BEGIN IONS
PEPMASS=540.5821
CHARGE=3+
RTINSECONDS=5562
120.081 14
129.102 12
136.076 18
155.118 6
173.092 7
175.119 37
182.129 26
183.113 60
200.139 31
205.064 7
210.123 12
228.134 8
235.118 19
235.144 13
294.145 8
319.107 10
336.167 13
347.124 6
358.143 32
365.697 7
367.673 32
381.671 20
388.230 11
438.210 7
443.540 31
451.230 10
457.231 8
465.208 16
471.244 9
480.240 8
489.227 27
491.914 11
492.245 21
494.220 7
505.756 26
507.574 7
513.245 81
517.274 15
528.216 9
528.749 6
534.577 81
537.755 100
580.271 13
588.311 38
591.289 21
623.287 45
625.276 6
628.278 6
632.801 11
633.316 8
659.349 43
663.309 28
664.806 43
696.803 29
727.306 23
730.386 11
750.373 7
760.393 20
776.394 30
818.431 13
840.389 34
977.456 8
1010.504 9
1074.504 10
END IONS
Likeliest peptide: QVM[Oxidation]GNPHLM[Oxidation]EFER [99%]
Formula: C68H106N20O22S2
Theoretical neutral mass: 1618.7232 Da
Precursor mass error: +0.8 ppm
Intensity explained: 56%
Bond coverage: 9 of 12
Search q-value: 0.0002
Fragment annotation: immonium F at 120.081, y(1) at 175.119, a(2) at 200.139, internal M[Oxidation]G at 205.064, b(2)-18 at 210.123, b(2) at 228.134, internal PH at 235.118, internal M[Oxidation]GN at 319.107, b(3)-17 at 358.143, b(7)-18^2+ at 381.671, b(8)-18^2+ at 438.210, y(3) at 451.230, y(7)-64^2+ at 457.231, y(7)^2+ at 489.227, y(8)-64^2+ at 505.756, y(8)-18^2+ at 528.749, precursor-18^3+ at 534.577, y(8)^2+ at 537.755, y(4) at 580.271, y(10)-64^2+ at 591.289, y(10)^2+ at 623.287, b(6)-18 at 625.276, y(5)-64 at 663.309, y(11)-64^2+ at 664.806, y(11)^2+ at 696.803, y(5) at 727.306, y(6)-64 at 776.394, y(6) at 840.389, y(7) at 977.456, y(8)-64 at 1010.504, y(8) at 1074.504

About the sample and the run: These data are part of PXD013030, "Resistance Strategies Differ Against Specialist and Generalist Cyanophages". Conditions of this sample: organism: Synechococcus; treatment: uninfected. Protease for the digest: trypsin. Fragmentation by HCD; spectra measured on Q Exactive.